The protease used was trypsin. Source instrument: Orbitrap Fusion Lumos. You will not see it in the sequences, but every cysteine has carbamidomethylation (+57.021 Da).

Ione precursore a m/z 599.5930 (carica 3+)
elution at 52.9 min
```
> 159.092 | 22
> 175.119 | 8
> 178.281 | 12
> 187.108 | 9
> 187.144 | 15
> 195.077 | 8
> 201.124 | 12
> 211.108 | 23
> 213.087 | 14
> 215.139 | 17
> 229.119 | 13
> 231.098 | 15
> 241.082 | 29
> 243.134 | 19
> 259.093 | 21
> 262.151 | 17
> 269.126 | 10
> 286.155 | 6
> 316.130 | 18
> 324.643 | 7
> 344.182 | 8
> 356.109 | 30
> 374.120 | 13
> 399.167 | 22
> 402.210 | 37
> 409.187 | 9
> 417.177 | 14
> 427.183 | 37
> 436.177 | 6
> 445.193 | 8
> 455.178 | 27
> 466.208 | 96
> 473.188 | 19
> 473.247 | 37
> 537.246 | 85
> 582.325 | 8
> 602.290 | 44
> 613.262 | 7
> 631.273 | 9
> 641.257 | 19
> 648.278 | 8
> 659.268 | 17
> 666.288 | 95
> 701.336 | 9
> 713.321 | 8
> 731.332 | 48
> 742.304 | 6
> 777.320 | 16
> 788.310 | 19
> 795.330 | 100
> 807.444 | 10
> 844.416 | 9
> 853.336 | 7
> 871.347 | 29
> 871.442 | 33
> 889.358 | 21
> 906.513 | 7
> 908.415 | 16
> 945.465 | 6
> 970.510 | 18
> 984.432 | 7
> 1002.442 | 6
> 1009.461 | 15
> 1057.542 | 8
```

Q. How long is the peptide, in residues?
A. A total of 15 residues.

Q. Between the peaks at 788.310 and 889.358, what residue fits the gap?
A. Gap 101.048: threonine (T), residue mass 101.048.

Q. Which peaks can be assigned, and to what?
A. y1 at 175.119, y2 at 262.151, y3 at 409.187, y4 at 466.208, y5 at 537.246, y5^2 at 269.126, y6 at 666.288, y7 at 795.330, y8 at 908.415, y9 at 1009.461, b2 at 259.093, b3 at 374.120, b4 at 473.188, b5 at 659.268, b6 at 788.310, b7 at 889.358, b8 at 1002.442, y4-CH4SO at 402.210, y5-CH4SO at 473.247, y6-CH4SO at 602.290, y6-H2O at 648.278, y6-H2O^2 at 324.643, y7-CH4SO at 731.332, y7-H2O at 777.320, y8-CH4SO at 844.416, y9-CH4SO at 945.465, b2-H2O at 241.082, b3-H2O at 356.109, b4-H2O at 455.178, b5-H2O at 641.257, b7-H2O at 871.347, b8-H2O at 984.432, a2 at 231.098, a4 at 445.193, a5 at 631.273, int TL-CO at 187.144, int TL at 215.139, int LE at 243.134, int VW at 286.155, int WE at 316.130, int ETL at 344.182, int WET-H2O at 399.167, int WET at 417.177, W immonium at 159.092

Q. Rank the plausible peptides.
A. {"EEDVWETLEEAGM(+15.99)SR": 0.99}

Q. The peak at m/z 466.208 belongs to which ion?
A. At m/z 466.208 the ion is y4, which denotes the last 4 residues (GMSR), charge 1+.

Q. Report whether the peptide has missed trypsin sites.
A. Missed cleavages: none.